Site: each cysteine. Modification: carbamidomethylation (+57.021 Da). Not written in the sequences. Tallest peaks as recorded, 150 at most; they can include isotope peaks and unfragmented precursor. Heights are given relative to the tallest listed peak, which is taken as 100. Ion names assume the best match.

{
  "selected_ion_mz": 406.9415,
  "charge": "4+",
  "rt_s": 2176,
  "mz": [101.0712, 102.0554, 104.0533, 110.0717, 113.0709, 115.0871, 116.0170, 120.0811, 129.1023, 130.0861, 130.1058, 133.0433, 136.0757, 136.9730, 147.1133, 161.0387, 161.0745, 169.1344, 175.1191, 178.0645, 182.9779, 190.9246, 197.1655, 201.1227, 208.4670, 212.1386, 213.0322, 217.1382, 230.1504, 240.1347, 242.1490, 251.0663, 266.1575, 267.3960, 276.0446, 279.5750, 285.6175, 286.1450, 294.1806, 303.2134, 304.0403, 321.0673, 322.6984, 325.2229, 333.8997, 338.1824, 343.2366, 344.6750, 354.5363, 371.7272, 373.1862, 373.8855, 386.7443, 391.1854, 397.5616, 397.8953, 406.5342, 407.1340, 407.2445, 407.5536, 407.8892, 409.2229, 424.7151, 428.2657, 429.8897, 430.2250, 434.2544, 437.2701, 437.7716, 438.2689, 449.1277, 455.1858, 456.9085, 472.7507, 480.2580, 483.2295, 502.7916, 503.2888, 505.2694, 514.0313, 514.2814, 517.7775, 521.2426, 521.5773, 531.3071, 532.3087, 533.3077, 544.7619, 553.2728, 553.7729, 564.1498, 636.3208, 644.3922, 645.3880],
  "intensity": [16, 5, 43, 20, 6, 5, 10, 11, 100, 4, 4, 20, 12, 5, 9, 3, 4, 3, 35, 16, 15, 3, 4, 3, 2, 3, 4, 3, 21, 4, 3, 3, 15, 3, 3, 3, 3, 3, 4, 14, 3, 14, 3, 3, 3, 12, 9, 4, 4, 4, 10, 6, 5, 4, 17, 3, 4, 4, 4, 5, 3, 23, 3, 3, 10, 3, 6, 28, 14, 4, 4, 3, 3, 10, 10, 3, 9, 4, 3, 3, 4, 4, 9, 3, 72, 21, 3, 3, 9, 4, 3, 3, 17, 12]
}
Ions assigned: {"175.1191": "y1 +R", "303.2134": "y2 +K", "434.2544": "y3 +M", "531.3071": "y4 +P", "266.1575": "y4++", "644.3922": "y5 +L", "322.6984": "y5++", "386.7443": "y6++ +K", "437.2701": "y7++ +T", "502.7916": "y8++ +M", "354.5363": "y9+++ +G", "321.0673": "b2 +CC", "449.1277": "b3 +Q", "564.1498": "b4 +D", "514.2814": "y4-NH3", "428.2657": "y7-H2O++", "133.0433": "a1", "325.2229": "internal TKL-H2O", "343.2366": "internal TKL", "101.0712": "Imm-Q", "104.0533": "Imm-M", "437.7716": "y7++ iso1", "438.2689": "y7++ iso2", "503.2888": "y8++ iso1", "532.3087": "y4 iso1", "533.3077": "y4 iso2"}
Putative peptide: CCQDGMTKLPMKR
Posterior probability: 0.99
Lower-ranked matches: none close
Mods: only the fixed ones | Molecular formula: C64H113N21O20S4 | Calculated monoisotopic mass: 1623.7354 Da | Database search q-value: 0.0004 | Measured neutral mass: 1623.737 Da | Stretches of unproven order: none

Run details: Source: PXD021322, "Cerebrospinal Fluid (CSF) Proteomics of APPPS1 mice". The material is from Mus musculus. The study explores proteome changes in the cerebrospinal fluid of APPPS1 transgenic mice, a model of β-amyloidosis, across age and disease. The aim is to relate cerebrospinal fluid protein changes to disease-state microglia signatures. Conditions of this sample: material: cerebrospinal fluid; time: adult. The proteins were cleaved with trypsin. The spectra come from Q Exactive, and fragmentation was by HCD.